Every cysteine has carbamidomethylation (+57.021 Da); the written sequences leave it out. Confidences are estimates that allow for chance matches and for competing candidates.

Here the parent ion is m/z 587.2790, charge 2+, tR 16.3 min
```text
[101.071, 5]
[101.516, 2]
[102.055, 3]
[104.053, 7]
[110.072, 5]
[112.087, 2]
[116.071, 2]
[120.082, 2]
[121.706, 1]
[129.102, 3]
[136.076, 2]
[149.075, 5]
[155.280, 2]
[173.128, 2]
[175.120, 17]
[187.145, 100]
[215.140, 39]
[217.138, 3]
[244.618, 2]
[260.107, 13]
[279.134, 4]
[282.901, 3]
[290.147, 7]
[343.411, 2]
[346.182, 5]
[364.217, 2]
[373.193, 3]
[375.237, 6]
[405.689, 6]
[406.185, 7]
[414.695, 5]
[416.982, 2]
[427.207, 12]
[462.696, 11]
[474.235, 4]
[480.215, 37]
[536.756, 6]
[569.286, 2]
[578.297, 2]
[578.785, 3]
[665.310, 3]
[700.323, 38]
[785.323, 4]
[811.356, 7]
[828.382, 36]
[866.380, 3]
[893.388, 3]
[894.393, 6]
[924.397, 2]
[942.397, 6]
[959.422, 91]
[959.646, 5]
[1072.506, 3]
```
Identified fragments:
* 175.120 = y1 +R
* 290.147 = y2 +D
* 427.207 = y3 +H
* 700.323 = y5 +LC
* 828.382 = y6 +Q
* 414.695 = y6(2+)
* 959.422 = y7 +M
* 480.215 = y7(2+)
* 1072.506 = y8 +I
* 536.756 = y8(2+)
* 215.140 = b2 +TI
* 346.182 = b3 +M
* 474.235 = b4 +Q
* 811.356 = y6-NH3
* 405.689 = y6-H2O(2+)
* 406.185 = y6-NH3(2+)
* 942.397 = y7-NH3
* 187.145 = a2
* 260.107 = internal-MQ
* 373.193 = internal-IMQ
* 101.071 = imm. Q
* 104.053 = imm. M
* 110.072 = imm. H
* 112.087 = imm. R-NH3
Plausible peptides:
1) TIMQLCHDR - 99%
Modified residues: only the fixed ones | Explained intensity: 83% | Bond coverage: 7 of 8 | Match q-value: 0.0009 | Taxon: Homo sapiens

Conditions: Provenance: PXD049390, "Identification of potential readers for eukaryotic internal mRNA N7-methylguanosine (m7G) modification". The sample originates from Homo sapiens. Experimental condition: strain: HepG2; material: cell lysate; extract: biotinylated RNA probe streptavidin pull-down; fraction: gel band 08. For digestion, trypsin was used. Measured on Orbitrap Fusion Lumos.